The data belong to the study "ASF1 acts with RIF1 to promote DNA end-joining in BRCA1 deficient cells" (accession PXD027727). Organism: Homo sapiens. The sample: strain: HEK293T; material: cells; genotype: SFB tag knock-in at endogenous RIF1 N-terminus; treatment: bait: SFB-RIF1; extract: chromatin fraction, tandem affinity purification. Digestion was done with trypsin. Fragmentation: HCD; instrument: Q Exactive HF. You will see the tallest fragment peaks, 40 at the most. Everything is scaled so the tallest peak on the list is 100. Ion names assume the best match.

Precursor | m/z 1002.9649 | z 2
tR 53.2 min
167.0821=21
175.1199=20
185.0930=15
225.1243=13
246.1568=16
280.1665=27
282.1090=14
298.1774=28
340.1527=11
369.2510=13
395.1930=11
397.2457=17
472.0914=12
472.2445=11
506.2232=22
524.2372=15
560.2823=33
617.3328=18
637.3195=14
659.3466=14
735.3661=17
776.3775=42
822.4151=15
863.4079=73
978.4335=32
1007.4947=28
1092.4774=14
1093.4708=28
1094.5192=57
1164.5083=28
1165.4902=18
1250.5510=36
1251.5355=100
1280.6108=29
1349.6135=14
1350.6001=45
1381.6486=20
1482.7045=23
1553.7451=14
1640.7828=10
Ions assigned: y1 = 175.1199 | y7 = 776.3775 | y8 = 863.4079 | y9 = 978.4335 | y10 = 1093.4708 | y11 = 1164.5083 | y12 = 1251.5355 | y13 = 1350.6001 | b2-H2O = 225.1243 | b3-H2O = 340.1527 | b5-H2O = 524.2372 | b6-H2O = 637.3195 | internal-PS-H2O = 167.0821 | internal-PS = 185.0930 | internal-PSL-H2O = 280.1665 | internal-PSL = 298.1774 | internal-PSLV = 397.2457
Rank 1: ELDPSLVSAN(deam)DSPSGMQTR 0.85
Mods: deamidation on N10
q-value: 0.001